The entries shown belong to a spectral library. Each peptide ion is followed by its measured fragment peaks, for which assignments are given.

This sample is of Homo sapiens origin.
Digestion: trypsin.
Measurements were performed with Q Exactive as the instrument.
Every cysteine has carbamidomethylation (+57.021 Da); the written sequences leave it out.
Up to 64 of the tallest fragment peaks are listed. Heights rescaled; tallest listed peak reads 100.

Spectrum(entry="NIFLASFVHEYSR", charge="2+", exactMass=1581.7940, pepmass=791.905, masses=[155.081, 155.118, 158.093, 159.092, 169.097, 169.135, 171.112, 173.129, 175.119, 180.104, 183.113, 185.093, 185.131, 187.145, 197.130, 200.140, 201.123, 207.114, 209.105, 211.109, 228.135, 233.165, 240.100, 242.150, 244.165, 258.146, 261.159, 267.108, 272.174, 288.137, 304.284, 316.164, 346.160, 357.195, 375.203, 376.212, 401.221, 412.163, 425.210, 434.226, 483.768, 513.250, 533.303, 542.272, 554.261, 600.276, 671.311, 674.290, 691.313, 692.330, 811.431, 867.442, 937.453, 938.437, 1024.472, 1025.500, 1077.522, 1095.515, 1208.594, 1209.623, 1211.613, 1337.694, 1355.675, 1357.661], heights=[4, 15, 5, 4, 3, 5, 5, 3, 27, 5, 13, 4, 3, 4, 5, 100, 4, 6, 5, 4, 43, 15, 4, 3, 5, 3, 14, 13, 5, 4, 4, 5, 4, 3, 24, 5, 4, 4, 11, 4, 4, 4, 3, 4, 10, 4, 4, 4, 14, 5, 6, 4, 9, 4, 16, 9, 3, 28, 13, 8, 4, 3, 14, 5], assignment=["", "", "y1-NH3", "", "", "", "", "", "y1", "", "", "", "", "", "", "a2", "", "", "", "b2-NH3", "b2", "int IF-CO", "", "", "", "", "int IF", "int HE", "", "", "", "", "", "b3-H2O", "b3", "", "", "", "y3", "", "", "", "", "", "y4", "", "", "y5-NH3", "y5", "", "", "", "y7", "", "y8", "", "y9-H2O", "y9", "y10", "", "", "", "y11", ""])
Probability: 99%

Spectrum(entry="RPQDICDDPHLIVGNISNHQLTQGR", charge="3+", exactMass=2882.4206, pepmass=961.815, masses=[155.081, 158.093, 162.104, 166.061, 175.118, 185.093, 195.087, 207.123, 215.140, 226.118, 227.176, 228.135, 235.119, 237.137, 251.150, 254.164, 266.126, 282.183, 283.142, 341.148, 348.202, 357.180, 360.199, 392.231, 480.224, 497.241, 509.205, 603.765, 604.274, 610.331, 617.759, 618.273, 703.391, 732.839, 734.332, 796.384, 839.453, 840.446, 867.387, 868.348, 885.366, 886.395, 928.426, 953.489, 963.553, 982.416, 983.408, 1000.414, 1040.499, 1055.465, 1097.461, 1233.591, 1234.568, 1303.644, 1324.660, 1325.644, 1326.681, 1406.743, 1407.707, 1423.722, 1424.755, 1425.736, 1536.832, 1537.802], heights=[8, 5, 5, 13, 23, 6, 6, 28, 5, 5, 6, 10, 78, 6, 7, 9, 4, 5, 10, 6, 13, 6, 7, 5, 8, 21, 5, 21, 17, 9, 27, 17, 6, 5, 5, 5, 12, 5, 6, 5, 24, 12, 8, 6, 19, 13, 17, 100, 16, 5, 22, 5, 5, 5, 25, 14, 10, 6, 7, 23, 17, 7, 12, 8], assignment=["", "y1-NH3", "", "", "y1", "", "", "int PH-CO", "int LT", "int PQ", "int LI", "int NI", "int PH", "b2-NH3", "int HL", "b2", "int HQ", "", "", "", "int PHL", "", "y3", "", "b4-NH3", "b4", "", "", "", "b5", "b10++", "", "", "", "", "", "y7", "", "b7-H2O", "b7-NH3", "", "", "", "y8", "", "b8-H2O", "b8-NH3", "b8", "", "", "b9", "", "", "", "y12", "", "", "", "", "y13", "", "", "y14", ""])
Probability: 99%

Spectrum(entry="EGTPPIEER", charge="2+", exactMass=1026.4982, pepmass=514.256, masses=[153.104, 155.081, 157.135, 158.093, 159.077, 166.061, 169.062, 169.135, 171.112, 175.119, 181.096, 183.148, 185.166, 186.124, 187.071, 195.090, 200.141, 204.135, 209.880, 211.145, 213.159, 223.155, 224.102, 226.118, 228.135, 230.957, 234.124, 239.113, 242.150, 244.165, 247.107, 251.150, 255.145, 256.167, 257.161, 260.197, 262.150, 267.118, 270.108, 270.185, 271.179, 272.135, 272.169, 274.190, 303.204, 304.164, 321.158, 322.174, 324.948, 325.887, 344.898, 370.704, 384.865, 385.222, 419.877, 433.206, 498.307, 546.293, 573.339, 626.322, 643.334, 644.351, 645.336, 740.388], heights=[7, 5, 6, 26, 8, 14, 13, 6, 6, 100, 8, 17, 6, 6, 10, 5, 6, 13, 7, 8, 9, 8, 17, 7, 6, 14, 7, 5, 21, 11, 5, 11, 6, 8, 11, 5, 7, 9, 7, 5, 5, 5, 10, 6, 6, 32, 9, 23, 8, 8, 5, 16, 5, 6, 9, 12, 8, 14, 9, 6, 77, 26, 5, 27], assignment=["", "", "", "y1-NH3", "a2", "", "b2-H2O", "", "", "y1", "", "int PI-CO", "", "", "b2", "", "", "", "", "int PI", "", "", "", "", "", "", "", "", "", "", "", "", "", "", "", "", "", "", "b3-H2O", "", "", "", "", "", "", "y2", "", "y5++", "", "", "", "y6++", "", "", "", "y3", "", "y4", "", "y5-NH3", "y5", "", "", "y6"])
Probability: 99%